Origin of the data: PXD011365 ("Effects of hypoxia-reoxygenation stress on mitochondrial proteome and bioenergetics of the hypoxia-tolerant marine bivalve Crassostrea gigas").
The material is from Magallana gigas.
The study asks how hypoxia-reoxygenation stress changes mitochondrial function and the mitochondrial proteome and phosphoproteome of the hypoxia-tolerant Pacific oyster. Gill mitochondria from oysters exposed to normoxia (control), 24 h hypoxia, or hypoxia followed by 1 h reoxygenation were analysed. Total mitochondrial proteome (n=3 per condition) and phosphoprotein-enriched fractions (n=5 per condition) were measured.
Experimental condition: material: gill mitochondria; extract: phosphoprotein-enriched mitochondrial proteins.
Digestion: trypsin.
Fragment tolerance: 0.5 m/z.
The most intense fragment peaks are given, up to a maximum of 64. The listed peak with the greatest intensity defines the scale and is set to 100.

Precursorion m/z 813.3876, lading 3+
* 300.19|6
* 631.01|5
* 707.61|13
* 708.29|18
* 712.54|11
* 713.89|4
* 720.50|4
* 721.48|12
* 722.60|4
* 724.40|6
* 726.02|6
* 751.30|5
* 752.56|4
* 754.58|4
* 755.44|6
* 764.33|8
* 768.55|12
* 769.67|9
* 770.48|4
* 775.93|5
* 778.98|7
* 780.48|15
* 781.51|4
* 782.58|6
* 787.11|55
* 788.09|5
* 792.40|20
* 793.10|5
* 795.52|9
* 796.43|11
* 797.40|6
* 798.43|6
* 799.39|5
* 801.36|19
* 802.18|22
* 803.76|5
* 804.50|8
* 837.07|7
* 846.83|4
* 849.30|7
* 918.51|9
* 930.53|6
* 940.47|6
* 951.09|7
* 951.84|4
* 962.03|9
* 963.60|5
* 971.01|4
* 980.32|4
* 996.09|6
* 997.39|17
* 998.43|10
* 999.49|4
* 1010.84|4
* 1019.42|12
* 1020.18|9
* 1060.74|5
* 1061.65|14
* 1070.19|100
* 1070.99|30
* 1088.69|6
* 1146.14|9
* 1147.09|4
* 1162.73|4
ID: LWTDSYLRENYGSEYVSVEK
Match probability: 99%
Other possibilities: none in contention
Modified residues: none | Elemental formula: C110H160N26O37 | Cleavages seen: 9 of 19 | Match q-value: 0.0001 | Measured neutral mass: 2437.141 Da
Labelled peaks: {"b2": 300.19, "b11-H2O 2+": 712.54, "b11 2+": 721.48, "y6": 724.40, "y13 2+": 780.48, "y14 2+": 837.07, "y15 2+": 918.51, "y8": 940.47, "y16 2+": 962.03, "y9": 997.39, "y9 isotope": 998.43, "y17 2+": 1019.42, "y18 2+": 1070.19}